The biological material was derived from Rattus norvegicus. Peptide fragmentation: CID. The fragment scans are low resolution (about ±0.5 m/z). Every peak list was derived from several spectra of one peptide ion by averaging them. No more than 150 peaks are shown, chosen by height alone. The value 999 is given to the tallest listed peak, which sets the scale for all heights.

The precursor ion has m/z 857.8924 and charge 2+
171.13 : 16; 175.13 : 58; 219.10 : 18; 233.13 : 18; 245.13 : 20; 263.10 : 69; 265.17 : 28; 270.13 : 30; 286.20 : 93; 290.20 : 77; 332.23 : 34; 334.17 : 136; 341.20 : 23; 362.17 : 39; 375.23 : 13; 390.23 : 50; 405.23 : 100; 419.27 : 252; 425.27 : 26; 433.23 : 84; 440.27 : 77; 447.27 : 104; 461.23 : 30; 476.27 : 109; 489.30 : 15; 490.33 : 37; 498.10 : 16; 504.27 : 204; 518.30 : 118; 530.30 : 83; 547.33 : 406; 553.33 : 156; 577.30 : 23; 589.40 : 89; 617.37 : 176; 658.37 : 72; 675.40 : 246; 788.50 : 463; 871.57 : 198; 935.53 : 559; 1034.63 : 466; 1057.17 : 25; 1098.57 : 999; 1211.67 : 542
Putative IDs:
1. AVDM[Oxidation]ALYM[Oxidation]LQQEDR [firm, 99%]
Mods: oxidation on M4 and oxidation on M8; Share of listed intensity explained: 72%; Stretches of unproven order: A1-V2
Fragment ions: b2 at 171.13; y1 at 175.13; b3 at 286.20; y2 at 290.20; a4 at 405.23; y3 at 419.27; b4 at 433.23; a5 at 476.27; b5 at 504.27; y4-NH3 at 530.30; y4 at 547.33; a6 at 589.40; b6 at 617.37; y5-NH3 at 658.37; y5 at 675.40; y6 at 788.50; y7 at 935.53; y8 at 1098.57; y9 at 1211.67